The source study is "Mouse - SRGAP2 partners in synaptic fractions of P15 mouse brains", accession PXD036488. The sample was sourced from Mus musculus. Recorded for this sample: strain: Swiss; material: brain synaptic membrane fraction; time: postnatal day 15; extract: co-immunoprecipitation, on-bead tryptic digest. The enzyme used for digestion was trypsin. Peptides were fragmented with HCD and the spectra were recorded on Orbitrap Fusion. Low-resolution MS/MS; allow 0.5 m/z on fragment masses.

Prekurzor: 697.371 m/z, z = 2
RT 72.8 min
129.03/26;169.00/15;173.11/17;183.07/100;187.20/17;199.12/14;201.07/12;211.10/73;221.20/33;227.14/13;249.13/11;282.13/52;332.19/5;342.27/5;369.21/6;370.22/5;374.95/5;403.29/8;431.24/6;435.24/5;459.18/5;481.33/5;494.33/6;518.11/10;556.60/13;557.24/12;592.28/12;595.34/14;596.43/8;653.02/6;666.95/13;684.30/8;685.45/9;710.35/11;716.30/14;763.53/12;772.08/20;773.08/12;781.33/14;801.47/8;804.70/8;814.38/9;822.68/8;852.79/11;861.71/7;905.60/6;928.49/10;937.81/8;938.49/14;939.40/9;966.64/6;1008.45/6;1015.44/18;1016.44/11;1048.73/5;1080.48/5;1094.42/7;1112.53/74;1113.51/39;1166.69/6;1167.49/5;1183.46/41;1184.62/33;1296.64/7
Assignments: a2 (183.07), y10 (1112.53), b2 (211.10), b3 (282.13), y11 (1183.46), y10 M+1 (1113.51), y11 M+1 (1184.62), y1-H2O (129.03), y9 (1015.44), y7 (781.33), y5 (595.34), y10^2 (557.24), y11^2 (592.28), y6 (710.35), y9 M+1 (1016.44), y8 (928.49), b7 (684.30), y10-H2O (1094.42), y12 (1296.64), y4 (494.33)
Peptide matches: {"PIAPSFADTFLSK": 0.99}
PTMs: none
Explained intensity: 57%
Bond coverage: 9 of 12
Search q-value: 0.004
Specificity: one end was not made by the enzyme
Order not shown by the fragments: F10-K13